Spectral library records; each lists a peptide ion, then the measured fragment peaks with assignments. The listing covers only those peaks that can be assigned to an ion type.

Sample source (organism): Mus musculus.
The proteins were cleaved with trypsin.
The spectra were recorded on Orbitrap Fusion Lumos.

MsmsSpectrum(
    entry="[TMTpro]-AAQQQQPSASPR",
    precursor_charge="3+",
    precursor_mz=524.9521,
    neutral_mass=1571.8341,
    msms=[(157.10, 3, "internal-PS-CO"), (158.09, 4, "y1-NH3"), (167.08, 3, "internal-PS-H2O"), (175.12, 14, "y1"), (185.09, 3, "internal-PS"), (200.10, 4, "internal-AQ"), (255.14, 20, "y2-NH3"), (257.12, 7, "internal-QQ"), (272.17, 9, "y2"), (305.21, 9, "tag ion"), (307.67, 5, "y6++"), (342.18, 4, "y3-NH3"), (343.16, 5, "internal-PSAS"), (348.26, 8, "a1"), (359.20, 7, "y3"), (362.69, 3, "y7-H2O++"), (376.25, 48, "b1"), (419.29, 6, "a2"), (430.24, 7, "y4"), (447.29, 67, "b2"), (517.27, 18, "y5"), (547.35, 8, "a3"), (575.35, 43, "b3"), (596.31, 6, "y6-H2O"), (597.30, 5, "y6-NH3"), (614.33, 100, "y6"), (675.41, 4, "a4"), (703.41, 17, "b4"), (724.37, 4, "y7-H2O"), (725.36, 8, "y7-NH3"), (742.38, 13, "y7"), (831.46, 6, "b5"), (853.41, 4, "y8-NH3"), (870.44, 7, "y8")]
)
Conf.: very strong, 99%